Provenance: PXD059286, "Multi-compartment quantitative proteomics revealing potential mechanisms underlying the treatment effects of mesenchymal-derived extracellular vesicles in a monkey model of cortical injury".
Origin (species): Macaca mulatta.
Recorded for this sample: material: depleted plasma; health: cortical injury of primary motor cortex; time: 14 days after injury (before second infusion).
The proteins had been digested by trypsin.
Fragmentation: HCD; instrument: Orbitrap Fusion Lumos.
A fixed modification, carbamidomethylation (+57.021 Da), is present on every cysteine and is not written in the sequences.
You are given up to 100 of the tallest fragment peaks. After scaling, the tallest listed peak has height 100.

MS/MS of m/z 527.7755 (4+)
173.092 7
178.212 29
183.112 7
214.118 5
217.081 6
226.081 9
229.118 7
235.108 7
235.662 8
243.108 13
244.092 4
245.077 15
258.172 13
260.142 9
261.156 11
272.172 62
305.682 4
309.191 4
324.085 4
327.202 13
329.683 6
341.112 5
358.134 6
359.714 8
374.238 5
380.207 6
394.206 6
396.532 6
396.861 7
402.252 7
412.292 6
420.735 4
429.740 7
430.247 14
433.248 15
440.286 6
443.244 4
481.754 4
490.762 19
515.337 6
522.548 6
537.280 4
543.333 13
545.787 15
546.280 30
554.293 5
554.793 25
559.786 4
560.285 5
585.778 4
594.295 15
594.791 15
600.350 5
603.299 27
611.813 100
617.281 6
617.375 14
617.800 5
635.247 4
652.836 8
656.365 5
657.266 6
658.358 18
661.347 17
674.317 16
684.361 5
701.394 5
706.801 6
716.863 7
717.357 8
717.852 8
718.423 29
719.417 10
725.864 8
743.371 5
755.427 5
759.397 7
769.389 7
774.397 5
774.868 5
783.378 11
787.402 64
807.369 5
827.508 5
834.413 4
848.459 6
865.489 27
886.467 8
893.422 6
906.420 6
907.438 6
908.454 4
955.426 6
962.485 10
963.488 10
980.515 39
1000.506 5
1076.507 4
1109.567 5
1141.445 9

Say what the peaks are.
int(VN) 214.12
int(DE-CO) 217.08
int(ID) 229.12
int(NQ) 243.11
int(QD) 244.09
int(DE) 245.08
b2 260.14
y2 261.16
b5(2+) 272.17
y5(2+) 309.19
b6(2+) 329.68
int(NQD) 358.13
y6(2+) 359.71
y3 374.24
b7(2+) 394.21
a4 402.25
int(KGLI) 412.29
b4 430.25
y7(2+) 433.25
y8-H2O(2+) 481.75
y8(2+) 490.76
a5 515.34
b5 543.33
y9-H2O(2+) 545.79
y9-NH3(2+) 546.28
y9(2+) 554.79
y14(3+) 560.29
y5-NH3 600.35
y10-NH3(2+) 603.30
y10(2+) 611.81
y5 617.38
y11-NH3(2+) 652.84
b6 658.36
y11(2+) 661.35
y6-NH3 701.39
y12-H2O(2+) 716.86
y12-NH3(2+) 717.36
y12-NH3(2+) M+1 717.85
y6 718.42
y12(2+) 725.86
b7-H2O 769.39
y13-NH3(2+) 774.87
y13(2+) 783.38
b7 787.40
y7-NH3 848.46
y7 865.49
b8 886.47
y8-NH3 963.49
y8 980.52
b9 1000.51

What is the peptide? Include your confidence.
MKGLIDEVNQDFTSRINK (high, 99%)